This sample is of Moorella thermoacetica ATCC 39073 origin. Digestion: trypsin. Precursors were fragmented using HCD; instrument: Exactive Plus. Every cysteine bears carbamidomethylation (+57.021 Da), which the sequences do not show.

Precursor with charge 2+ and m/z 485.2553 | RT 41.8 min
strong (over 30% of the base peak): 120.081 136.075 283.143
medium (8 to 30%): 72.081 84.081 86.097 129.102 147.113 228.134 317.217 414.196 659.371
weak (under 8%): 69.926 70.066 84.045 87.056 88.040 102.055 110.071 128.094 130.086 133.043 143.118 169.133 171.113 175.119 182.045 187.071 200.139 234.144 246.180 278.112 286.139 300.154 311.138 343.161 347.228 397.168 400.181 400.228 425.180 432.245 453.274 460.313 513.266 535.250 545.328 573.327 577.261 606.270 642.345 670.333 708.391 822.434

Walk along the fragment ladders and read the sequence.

At charge 2+, a precursor m/z of 485.2553 gives a neutral mass of 968.496 Da.

With water plus a proton (19.018) as the starting point, the y ladder from the C-terminus reads:
y1 147.113: +128.095 = K
y2 246.180: +99.067 = V
y3 317.217: +71.037 = A
y4 432.245: +115.028 = D
y5 545.328: +113.083 = L/I
y6 659.371: +114.043 = N
y7 822.434: +163.063 = Y
What is left from the last y ion to MH+: 147.07 = F

b series, read from the N-terminus, beginning at a proton (1.007):
b2 311.138: +310.131 = a gap, perhaps F + Y
b3 425.180: +114.042 = N

The peptide FYNIDAVK is the match, with a theoretical mass of 968.497 Da. The masses do not tell L from I, so that choice is not read from the ladders.

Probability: 0.99
Fragment annotation:
72.081 → imm. V
84.081 → imm. K-NH3
86.097 → imm. L/I
87.056 → imm. N
88.040 → imm. D
120.081 → imm. F
129.102 → y1-H2O
130.086 → y1-NH3
136.075 → imm. Y
143.118 → internal-AV-CO
147.113 → y1
171.113 → internal-AV
187.071 → internal-DA
200.139 → internal-NI-CO
228.134 → internal-NI
246.180 → y2
278.112 → internal-YN
283.143 → a2
286.139 → internal-DAV
300.154 → internal-IDA
311.138 → b2
317.217 → y3
343.161 → internal-NID
414.196 → internal-NIDA
425.180 → b3
432.245 → y4
545.328 → y5
642.345 → y6-NH3
659.371 → y6
822.434 → y7